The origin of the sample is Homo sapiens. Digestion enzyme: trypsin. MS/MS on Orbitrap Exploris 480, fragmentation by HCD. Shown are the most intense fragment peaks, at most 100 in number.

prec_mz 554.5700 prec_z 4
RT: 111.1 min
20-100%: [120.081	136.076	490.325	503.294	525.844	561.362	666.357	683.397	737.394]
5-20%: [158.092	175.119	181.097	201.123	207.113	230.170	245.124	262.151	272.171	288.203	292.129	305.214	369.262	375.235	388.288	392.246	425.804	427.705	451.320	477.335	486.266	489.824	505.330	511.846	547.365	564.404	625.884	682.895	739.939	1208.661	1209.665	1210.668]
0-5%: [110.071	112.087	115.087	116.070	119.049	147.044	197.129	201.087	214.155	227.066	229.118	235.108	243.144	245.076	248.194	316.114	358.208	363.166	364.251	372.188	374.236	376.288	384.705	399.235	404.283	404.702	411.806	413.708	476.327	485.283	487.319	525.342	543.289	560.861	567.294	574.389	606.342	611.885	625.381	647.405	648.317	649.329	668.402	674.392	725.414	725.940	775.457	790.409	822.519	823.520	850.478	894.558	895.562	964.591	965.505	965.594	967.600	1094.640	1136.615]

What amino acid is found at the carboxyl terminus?
Arginine (R).

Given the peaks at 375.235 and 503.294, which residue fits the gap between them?
Gap 128.059: glutamine (Q), residue mass 128.059.

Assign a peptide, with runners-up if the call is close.
[+304.2071]-K[+304.2071]LEAAEDIAYQLSR (prob. 99%)

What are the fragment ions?
112.087 is immonium R-NH3, 136.076 is immonium Y, 158.092 is y1-NH3, 175.119 is y1, 201.087 is int. EA, 201.123 is int. LS, 207.113 is int. AY-CO, 227.066 is int. ED-H2O, 229.118 is int. DI, 235.108 is int. AY, 243.144 is y4-H2O(2+), 245.076 is int. ED, 245.124 is y2-NH3, 262.151 is y2, 292.129 is int. YQ, 305.214 is cleaved tag, 316.114 is int. AED, 358.208 is y3-NH3, 363.166 is int. AYQ, 369.262 is b1(2+), 375.235 is y3, 425.804 is b2(2+), 485.283 is y4-H2O, 486.266 is y4-NH3, 490.325 is b3(2+), 503.294 is y4, 525.844 is b4(2+), 561.362 is b5(2+), 625.884 is b6(2+), 649.329 is y5-NH3, 666.357 is y5, 674.392 is b7-H2O(2+), 683.397 is b7(2+), 737.394 is y6, 739.939 is b8(2+), 775.457 is b9(2+), 850.478 is y7, 965.505 is y8